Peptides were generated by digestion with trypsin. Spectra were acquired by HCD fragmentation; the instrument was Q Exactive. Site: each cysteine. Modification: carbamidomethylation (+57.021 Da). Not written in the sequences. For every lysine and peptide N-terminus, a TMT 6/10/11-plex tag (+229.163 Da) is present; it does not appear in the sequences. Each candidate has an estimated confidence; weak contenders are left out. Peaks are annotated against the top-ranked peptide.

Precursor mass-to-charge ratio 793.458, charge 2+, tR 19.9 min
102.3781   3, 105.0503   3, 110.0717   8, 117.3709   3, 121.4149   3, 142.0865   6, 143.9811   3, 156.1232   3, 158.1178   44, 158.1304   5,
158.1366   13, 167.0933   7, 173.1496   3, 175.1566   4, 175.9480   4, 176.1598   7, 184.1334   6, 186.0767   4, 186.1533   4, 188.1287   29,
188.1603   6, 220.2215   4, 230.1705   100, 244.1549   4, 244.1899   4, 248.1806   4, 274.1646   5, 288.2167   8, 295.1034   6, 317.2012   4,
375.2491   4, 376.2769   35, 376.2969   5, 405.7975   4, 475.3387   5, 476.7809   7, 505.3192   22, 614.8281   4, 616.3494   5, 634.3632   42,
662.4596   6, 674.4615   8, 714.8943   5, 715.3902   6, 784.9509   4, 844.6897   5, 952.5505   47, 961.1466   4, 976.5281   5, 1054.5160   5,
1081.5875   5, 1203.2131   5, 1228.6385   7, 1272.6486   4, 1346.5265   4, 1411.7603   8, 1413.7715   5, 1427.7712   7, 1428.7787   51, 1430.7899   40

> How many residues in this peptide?
Residue count: 7.

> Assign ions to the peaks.
y1 +K at 376.28 | y2 +E at 505.32 | y3 +E at 634.36 | b1 +S at 317.20 | b2 +K at 674.46 | b4 +YD at 952.55 | b4 2+ at 476.78 | b5 +E at 1081.59 | y3-H2O at 616.35 | prec-NH3 2+ at 784.95 | intact tag at 230.17

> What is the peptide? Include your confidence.
SKYDEEK
Conf.: probable, 90%

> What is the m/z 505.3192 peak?
That peak, m/z 505.3192, is y2: the last 2 residues (EK), charge 1+.